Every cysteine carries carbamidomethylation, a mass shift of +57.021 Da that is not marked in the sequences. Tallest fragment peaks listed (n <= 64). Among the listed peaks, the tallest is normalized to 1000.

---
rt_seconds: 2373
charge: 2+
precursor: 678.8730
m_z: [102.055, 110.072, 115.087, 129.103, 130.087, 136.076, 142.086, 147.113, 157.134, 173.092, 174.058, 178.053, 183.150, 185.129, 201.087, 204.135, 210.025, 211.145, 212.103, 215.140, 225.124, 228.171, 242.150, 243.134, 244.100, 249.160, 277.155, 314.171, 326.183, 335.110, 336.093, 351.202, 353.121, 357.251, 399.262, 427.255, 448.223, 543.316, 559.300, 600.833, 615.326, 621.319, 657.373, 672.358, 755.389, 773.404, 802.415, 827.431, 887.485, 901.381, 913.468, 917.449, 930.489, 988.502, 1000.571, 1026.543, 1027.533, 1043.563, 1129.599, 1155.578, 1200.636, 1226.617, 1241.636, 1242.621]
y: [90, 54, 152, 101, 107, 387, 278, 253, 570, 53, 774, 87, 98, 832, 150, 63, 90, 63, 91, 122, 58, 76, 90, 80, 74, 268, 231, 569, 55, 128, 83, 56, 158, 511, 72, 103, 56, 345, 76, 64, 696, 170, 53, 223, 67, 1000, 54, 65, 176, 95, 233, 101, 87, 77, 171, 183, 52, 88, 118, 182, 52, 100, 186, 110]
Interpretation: LAELR(+0.98)TEGEPIK
Estimated confidence: good, 90%
Runners-up: nothing close
Modifications: citrullination on R5; Monoisotopic mass: 1355.7296 Da; Precursor mass error: +1.3 ppm; Intensity explained: 51%; Cleavages seen: 8 of 11; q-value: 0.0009; Observed mass: 1355.731 Da; Order not shown by the fragments: L1-A2, G8-E9, P10-I11
Marked peaks: 147.11 (y1) | 357.25 (y3) | 543.32 (y5) | 672.36 (y6) | 773.40 (y7) | 930.49 (y8) | 185.13 (b2) | 314.17 (b3) | 427.26 (b4) | 129.10 (y1-H2O) | 130.09 (y1-NH3) | 755.39 (y7-H2O) | 913.47 (y8-NH3) | 1026.54 (y9-NH3) | 1226.62 (y11-NH3) | 157.13 (a2) | 399.26 (a4) | 173.09 (internal-AE-CO) | 183.15 (internal-PI-CO) | 201.09 (internal-AE) | 211.15 (internal-PI) | 215.14 (internal-EL-CO) | 225.12 (internal-EL-H2O) | 243.13 (internal-EL) | 102.06 (immonium E)

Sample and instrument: The proteins had been digested by trypsin. Precursors were fragmented using HCD; instrument: Q Exactive.